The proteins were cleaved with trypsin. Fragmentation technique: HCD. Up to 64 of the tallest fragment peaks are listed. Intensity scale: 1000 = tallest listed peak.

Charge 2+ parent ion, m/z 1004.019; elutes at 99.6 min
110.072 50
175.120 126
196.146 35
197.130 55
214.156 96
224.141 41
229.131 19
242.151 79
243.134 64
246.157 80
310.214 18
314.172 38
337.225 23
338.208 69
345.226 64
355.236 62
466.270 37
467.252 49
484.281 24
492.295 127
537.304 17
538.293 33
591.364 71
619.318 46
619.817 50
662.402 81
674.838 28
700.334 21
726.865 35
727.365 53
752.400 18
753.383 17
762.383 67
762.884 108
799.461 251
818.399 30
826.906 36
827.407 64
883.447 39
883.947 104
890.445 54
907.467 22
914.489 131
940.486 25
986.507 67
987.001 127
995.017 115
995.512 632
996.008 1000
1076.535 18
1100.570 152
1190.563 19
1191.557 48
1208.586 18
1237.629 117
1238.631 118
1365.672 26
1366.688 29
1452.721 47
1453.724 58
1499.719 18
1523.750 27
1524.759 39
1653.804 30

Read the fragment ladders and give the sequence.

The uncharged mass of the precursor at m/z 1004.019 (2+) is 2006.023 Da.

y series, C-terminal end first, starting from the mass of water plus a proton (19.018):
y1 175.120: +156.102 = R
y2 246.157: +71.037 = A
y3 345.226: +99.069 = V
y4 492.295: +147.069 = F
y5 591.364: +99.069 = V
y6 662.402: +71.038 = A
y7 799.461: +137.059 = H
y8 914.489: +115.028 = D
y9 1100.570: +186.081 = W
y10 1237.629: +137.059 = H
y12 1452.721: +215.092 = tentatively N + T, or Q + S, order unknown
y13 1523.750: +71.029 = A
Interval from the last y ion to the full peptide (MH+): 483.28 = a stretch that the mass alone does not identify

b ions, from the N-terminus, starting at a proton (1.007):
b2 242.151: +241.144 = tentatively L/I + Q, order unknown
b3 355.236: +113.085 = L/I
b4 484.281: +129.045 = E
b 907.467: +423.186 = a stretch that the mass alone does not identify
b 1208.586: +301.119 = tentatively D + W, order unknown

Partial sequence: [241.144 Da]LEA[215.092 Da]HWDHAVFVAR. L = Leu or Ile.

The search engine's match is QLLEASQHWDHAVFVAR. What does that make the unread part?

The gap of 241.144 is QL, calculated 241.143.
The gap of 215.092 is SQ, calculated 215.091.
Total: 2006.012 Da calculated, 2006.023 Da from the precursor.

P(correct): 99%
Annotated peaks: 175.12 [y1], 246.16 [y2], 345.23 [y3], 492.30 [y4], 591.36 [y5], 662.40 [y6], 799.46 [y7], 914.49 [y8], 1100.57 [y9], 1237.63 [y10], 619.32 [y10^2], 1452.72 [y12], 726.87 [y12^2], 1523.75 [y13], 762.38 [y13^2], 826.91 [y14^2], 883.45 [y15^2], 242.15 [b2], 355.24 [b3], 484.28 [b4], 907.47 [b8], 1208.59 [b10], 229.13 [y2-NH3], 674.84 [y11-NH3^2], 224.14 [b2-H2O], 337.23 [b3-H2O], 338.21 [b3-NH3], 466.27 [b4-H2O], 467.25 [b4-NH3], 537.30 [b5-H2O], 538.29 [b5-NH3], 752.40 [b7-H2O], 753.38 [b7-NH3], 890.45 [b8-NH3], 1190.56 [b10-H2O], 1191.56 [b10-NH3], 214.16 [a2], 995.02 [parent-H2O^2], 995.51 [parent-NH3^2], 243.13 [internal LE], 314.17 [internal LEA], 110.07 [imm. H], 619.82 [y10^2+i], 727.37 [y12^2+i], 762.88 [y13^2+i], 827.41 [y14^2+i], 996.01 [parent-NH3^2+i], 1238.63 [y10+i], 1453.72 [y12+i], 1524.76 [y13+i]